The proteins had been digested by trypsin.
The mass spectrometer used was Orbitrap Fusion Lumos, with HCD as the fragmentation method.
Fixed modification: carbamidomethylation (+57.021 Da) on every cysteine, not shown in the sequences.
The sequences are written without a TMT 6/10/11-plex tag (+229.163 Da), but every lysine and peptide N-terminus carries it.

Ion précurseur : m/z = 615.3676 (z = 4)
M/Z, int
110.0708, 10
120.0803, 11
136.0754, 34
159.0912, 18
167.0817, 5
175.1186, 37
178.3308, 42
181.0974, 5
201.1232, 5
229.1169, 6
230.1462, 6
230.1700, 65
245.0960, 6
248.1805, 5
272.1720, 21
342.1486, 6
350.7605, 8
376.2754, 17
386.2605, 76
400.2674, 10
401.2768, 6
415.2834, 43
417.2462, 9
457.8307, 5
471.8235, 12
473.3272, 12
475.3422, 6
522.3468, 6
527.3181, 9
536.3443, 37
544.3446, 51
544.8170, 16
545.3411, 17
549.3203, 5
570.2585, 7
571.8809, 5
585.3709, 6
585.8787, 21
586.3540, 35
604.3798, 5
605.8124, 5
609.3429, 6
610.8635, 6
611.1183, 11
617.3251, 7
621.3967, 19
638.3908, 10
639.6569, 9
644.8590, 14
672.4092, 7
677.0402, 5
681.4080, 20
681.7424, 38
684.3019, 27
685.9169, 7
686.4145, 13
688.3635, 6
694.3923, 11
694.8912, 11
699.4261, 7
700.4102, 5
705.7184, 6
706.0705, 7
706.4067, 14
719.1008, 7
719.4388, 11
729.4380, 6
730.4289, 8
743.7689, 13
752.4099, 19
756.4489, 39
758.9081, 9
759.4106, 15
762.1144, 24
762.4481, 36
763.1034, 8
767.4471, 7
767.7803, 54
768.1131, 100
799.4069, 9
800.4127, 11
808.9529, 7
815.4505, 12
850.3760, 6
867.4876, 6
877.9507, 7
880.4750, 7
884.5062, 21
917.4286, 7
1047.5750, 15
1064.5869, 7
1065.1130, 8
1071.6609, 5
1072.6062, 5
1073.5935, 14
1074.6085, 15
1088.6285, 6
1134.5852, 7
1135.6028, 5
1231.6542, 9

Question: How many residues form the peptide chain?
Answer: It contains 16 residues.

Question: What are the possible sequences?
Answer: {"LKELEVAEGGKAELER": 0.99}

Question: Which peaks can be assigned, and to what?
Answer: intact tag (230.17), b3(2+) (415.28), b13(3+)+i (681.74), y1 (175.12), b5(2+) (536.34), b15(3+)+i (762.45), b15(3+) (762.11), b6(2+) (585.88), b13(3+) (681.41), b7(2+) (621.40), y8(2+) (544.82), y12(2+)+i (759.41), y10(2+) (644.86), y15(3+)+i (706.41), y13(2+) (815.45), b4(2+) (471.82), y11(2+)+i (694.89), b14(3+)+i (719.44), prec-NH3(4+) (611.12), y11(2+) (694.39), b12(3+) (638.39), y12(2+) (758.91), y3 (417.25), b2(2+) (350.76), b14(3+) (719.10), y15(3+) (706.07), b8(2+) (685.92), y5 (617.33), y9(2+) (609.34), y8 (1088.63), prec-H2O(4+) (610.86), internal-KELE (729.44)

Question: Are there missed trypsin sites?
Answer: Cleavage did not occur after K2 and K11; the total is 2.

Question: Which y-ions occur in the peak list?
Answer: y1, y3, y5, y8, y9, y10, y11, y12, y13 and y15.